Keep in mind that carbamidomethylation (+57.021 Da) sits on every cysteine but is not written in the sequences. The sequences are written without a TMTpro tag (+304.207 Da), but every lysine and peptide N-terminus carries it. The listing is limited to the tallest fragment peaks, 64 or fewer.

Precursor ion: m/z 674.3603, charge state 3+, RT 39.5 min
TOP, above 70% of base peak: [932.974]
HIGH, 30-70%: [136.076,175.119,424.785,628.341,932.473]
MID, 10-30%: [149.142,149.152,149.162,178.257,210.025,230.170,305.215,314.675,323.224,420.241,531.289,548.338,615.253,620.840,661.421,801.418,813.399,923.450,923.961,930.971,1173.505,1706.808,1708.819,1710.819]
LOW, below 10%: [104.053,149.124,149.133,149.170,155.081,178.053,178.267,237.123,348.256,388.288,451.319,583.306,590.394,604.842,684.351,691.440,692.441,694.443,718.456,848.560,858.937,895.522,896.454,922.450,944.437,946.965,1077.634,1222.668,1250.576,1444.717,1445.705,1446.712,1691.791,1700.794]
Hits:
* DYTEMNDLQKR (confident, 99%)
PTMs: only the fixed ones | Elemental formula: C74[13C]14H143N19[15N]4O28S | Theoretical neutral mass: 2020.0545 Da | Explained intensity: 28% | Cleavages seen: 7 of 10 | Protein: Glutathione peroxidase 1 (Gpx1, P11352) | Location: 53-63 | Precursor neutral mass: 2020.059 Da
Fragment annotation:
104.053 → M immonium
136.076 → Y immonium
175.119 → y1+
305.215 → intact tag
420.241 → b1+
424.785 → y4++
583.306 → b2+
590.394 → y2-NH3+
604.842 → y7++
684.351 → b3+
718.456 → y3-NH3+
801.418 → y10++
813.399 → b4+
848.560 → y4+
944.437 → b5+
1077.634 → y6+
1173.505 → b7+

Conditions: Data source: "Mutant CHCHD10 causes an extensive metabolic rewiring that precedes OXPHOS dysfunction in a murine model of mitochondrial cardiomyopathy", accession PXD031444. Biological source: Mus musculus. Sample details: material: heart. Peptides were produced with trypsin as the protease. Instrument = Orbitrap Fusion Lumos; fragmentation = HCD.